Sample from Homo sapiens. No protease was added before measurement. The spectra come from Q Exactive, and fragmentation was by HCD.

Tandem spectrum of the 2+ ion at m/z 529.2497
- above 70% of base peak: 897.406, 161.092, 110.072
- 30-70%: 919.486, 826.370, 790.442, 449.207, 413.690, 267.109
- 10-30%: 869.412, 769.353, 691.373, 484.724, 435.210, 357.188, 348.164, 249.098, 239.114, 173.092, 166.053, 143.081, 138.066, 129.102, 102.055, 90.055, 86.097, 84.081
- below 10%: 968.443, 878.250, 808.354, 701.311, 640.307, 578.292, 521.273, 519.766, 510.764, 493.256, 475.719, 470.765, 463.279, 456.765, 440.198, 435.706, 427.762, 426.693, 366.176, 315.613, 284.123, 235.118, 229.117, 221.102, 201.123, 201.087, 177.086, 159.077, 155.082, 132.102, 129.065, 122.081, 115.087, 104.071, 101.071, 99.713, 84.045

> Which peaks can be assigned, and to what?
ion	m/z
y1	90.055
y2	161.092
y8	701.311
b2	201.087
b3	357.188
b6	640.307
b7	769.353
b8	826.370
b8^2	413.690
b9	897.406
b9^2	449.207
b10	968.443
b10^2	484.724
y2-H2O	143.081
b5-H2O	493.256
b8-H2O	808.354
b9-H2O^2	440.198
b10-H2O^2	475.719
a2	173.092
a9	869.412
internal GA-CO	101.071
internal GA	129.065
internal PG	155.082
internal PGE	284.123
immonium E-H2O	84.045
immonium E	102.055

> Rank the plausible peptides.
AERPGEEGAAA
P(correct): 99%